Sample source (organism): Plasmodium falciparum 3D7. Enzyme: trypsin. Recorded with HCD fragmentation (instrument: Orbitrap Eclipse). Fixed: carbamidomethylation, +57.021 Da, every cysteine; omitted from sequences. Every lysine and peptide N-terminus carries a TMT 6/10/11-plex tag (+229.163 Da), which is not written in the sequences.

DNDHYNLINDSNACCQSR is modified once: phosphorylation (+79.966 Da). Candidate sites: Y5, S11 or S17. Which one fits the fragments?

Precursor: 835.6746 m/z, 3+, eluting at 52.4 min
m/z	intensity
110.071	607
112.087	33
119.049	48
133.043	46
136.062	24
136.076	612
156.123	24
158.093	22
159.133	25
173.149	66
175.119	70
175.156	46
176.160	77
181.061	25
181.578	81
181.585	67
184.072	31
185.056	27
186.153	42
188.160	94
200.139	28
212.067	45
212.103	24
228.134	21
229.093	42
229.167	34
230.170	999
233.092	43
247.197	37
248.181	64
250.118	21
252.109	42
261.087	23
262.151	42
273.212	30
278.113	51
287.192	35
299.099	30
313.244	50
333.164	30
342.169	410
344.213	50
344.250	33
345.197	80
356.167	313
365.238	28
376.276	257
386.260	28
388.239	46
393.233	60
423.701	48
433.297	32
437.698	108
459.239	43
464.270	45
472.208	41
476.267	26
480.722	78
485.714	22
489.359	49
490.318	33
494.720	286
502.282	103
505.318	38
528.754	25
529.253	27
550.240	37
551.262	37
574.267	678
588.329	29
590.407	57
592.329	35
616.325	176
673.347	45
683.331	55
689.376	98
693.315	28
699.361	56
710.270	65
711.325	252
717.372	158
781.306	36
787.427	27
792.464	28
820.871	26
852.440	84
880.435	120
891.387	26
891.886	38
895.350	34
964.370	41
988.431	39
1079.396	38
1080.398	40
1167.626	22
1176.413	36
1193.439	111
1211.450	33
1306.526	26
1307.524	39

The site that agrees with b5++ at 437.698, b6++ at 494.720 and b6 at 988.431 is S11 and not Y5. y2 at 262.151, y4 at 550.240 and y5 at 710.270 will fit S11 but will not fit S17. The residue carrying it is S11: DNDHYNLINDS(+79.97)NACCQSR.

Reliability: 99%
Fragment assignments:
110.071  Imm-H
112.087  Imm-R-NH3
133.043  Imm-C(cam)
136.076  Imm-Y
158.093  y1-NH3
175.119  y1
200.139  internal-NL-CO
228.134  internal-NL
230.170  tag ion
250.118  internal-YN-CO
262.151  y2
278.113  internal-YN
345.197  b1
356.167  b4++
437.698  b5++
459.239  b2
485.714  b6-H2O++
494.720  b6++
550.240  y4
551.262  b7++
574.267  b3
683.331  a4
693.315  b4-H2O
710.270  y5
711.325  b4
781.306  y6
895.350  y7
964.370  y8-H3PO4
988.431  b6
1079.396  y9-H3PO4
1080.398  y9-H3PO4 isotope
1193.439  y10-H3PO4
1306.526  y11-H3PO4
1307.524  y11-H3PO4 isotope